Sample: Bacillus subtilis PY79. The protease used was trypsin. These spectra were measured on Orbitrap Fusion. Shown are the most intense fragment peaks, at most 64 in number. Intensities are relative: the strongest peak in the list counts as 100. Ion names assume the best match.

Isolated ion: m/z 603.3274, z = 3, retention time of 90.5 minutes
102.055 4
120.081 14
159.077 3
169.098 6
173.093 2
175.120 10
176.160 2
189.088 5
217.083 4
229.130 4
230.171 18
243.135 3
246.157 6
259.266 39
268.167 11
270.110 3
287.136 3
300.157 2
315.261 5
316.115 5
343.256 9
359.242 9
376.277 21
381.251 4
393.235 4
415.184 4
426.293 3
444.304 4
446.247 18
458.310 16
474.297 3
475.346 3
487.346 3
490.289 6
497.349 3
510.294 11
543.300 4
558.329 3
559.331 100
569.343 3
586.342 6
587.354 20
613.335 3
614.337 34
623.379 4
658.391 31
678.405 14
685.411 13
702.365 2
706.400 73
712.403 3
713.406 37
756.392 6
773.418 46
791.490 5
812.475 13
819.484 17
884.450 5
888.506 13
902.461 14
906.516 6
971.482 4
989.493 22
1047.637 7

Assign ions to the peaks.
175.12 is y1+ +R | 246.16 is y2+ +A | 359.24 is y3+ +I | 458.31 is y4+ +V | 587.35 is y5+ +E | 658.39 is y6+ +A | 773.42 is y7+ +N[Deamidated] | 902.46 is y8+ +E | 989.49 is y9+ +S | 343.26 is b1+ +[TMT6plex]-I | 444.30 is b2+ +T | 559.33 is b3+ +D | 706.40 is b4+ +F | 819.48 is b5+ +L | 906.52 is b6+ +S | 229.13 is y2-NH3+ | 569.34 is y5-H2O+ | 756.39 is y7-NH3+ | 884.45 is y8-H2O+ | 971.48 is y9-H2O+ | 426.29 is b2-H2O+ | 888.51 is b6-H2O+ | 315.26 is a1+ | 678.41 is a4+ | 791.49 is a5+ | 189.09 is int. TD-CO | 217.08 is int. TD | 300.16 is int. AEV | 316.12 is int. EN[Deamidated]A | 415.18 is int. N[Deamidated]AEV | 102.06 is imm E | 120.08 is imm F | 230.17 is tag ion

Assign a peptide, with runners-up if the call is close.
[TMT6plex]-ITDFLSEN[Deamidated]AEVIAR (high, 99%)

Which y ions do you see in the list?
y1, y2, y3, y4, y5, y6, y7, y8 and y9.

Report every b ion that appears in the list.
b1, b2, b3, b4, b5 and b6.